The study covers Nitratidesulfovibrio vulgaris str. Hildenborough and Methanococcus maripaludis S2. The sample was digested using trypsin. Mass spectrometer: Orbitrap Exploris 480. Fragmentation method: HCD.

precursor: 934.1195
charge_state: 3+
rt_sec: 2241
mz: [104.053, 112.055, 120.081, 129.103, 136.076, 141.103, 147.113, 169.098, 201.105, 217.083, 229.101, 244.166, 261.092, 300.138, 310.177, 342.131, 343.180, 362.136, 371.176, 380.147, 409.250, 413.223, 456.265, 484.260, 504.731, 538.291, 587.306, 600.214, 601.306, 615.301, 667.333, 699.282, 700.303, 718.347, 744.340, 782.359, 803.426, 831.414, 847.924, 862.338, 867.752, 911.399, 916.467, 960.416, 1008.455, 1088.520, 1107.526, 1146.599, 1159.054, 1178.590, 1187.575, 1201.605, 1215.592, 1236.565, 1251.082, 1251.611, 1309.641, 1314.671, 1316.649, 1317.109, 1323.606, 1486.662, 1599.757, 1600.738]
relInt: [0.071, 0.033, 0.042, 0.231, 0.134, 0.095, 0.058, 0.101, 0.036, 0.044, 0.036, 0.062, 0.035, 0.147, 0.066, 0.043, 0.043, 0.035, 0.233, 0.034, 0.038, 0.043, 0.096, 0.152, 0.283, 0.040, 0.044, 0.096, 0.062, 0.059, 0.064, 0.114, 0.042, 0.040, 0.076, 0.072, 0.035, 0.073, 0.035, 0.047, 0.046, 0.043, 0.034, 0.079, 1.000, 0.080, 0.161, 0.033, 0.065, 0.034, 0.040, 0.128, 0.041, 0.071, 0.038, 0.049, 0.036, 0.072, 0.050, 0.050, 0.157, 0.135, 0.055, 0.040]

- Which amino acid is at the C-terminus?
  Lysine, symbol K.

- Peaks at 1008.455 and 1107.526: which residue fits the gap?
  The spacing comes out at 99.071. That corresponds to valine (V), residue mass 99.068.

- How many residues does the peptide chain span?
  The peptide has 24 residues.

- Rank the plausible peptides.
  * APMAIMESEKIIYSEVPEDEEVYK - 99%

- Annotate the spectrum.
  104.053 M immonium, 129.103 y1-H2O, 136.076 Y immonium, 141.103 a2, 147.113 y1, 169.098 b2, 201.105 int PM-CO, 217.083 int ES, 229.101 int PM, 261.092 int ME, 300.138 b3, 310.177 y2, 342.131 int PED, 343.180 a4, 362.136 int YSE-H2O, 371.176 b4, 380.147 int YSE, 409.250 y3, 413.223 int PMAI, 456.265 a5, 484.260 b5, 504.731 y8(2+), 538.291 y4, 587.306 a6, 600.214 int PEDEE, 601.306 b11(2+), 615.301 b6, 667.333 y5, 699.282 int PEDEEV, 744.340 b7, 782.359 y6, 847.924 y14-H2O(2+), 911.399 y7, 960.416 b9, 1008.455 y8, 1088.520 b10, 1107.526 y9, 1159.054 y19(2+), 1201.605 b11, 1215.592 y20(2+), 1236.565 y10, 1314.671 b12, 1323.606 y11, 1486.662 y12, 1599.757 y13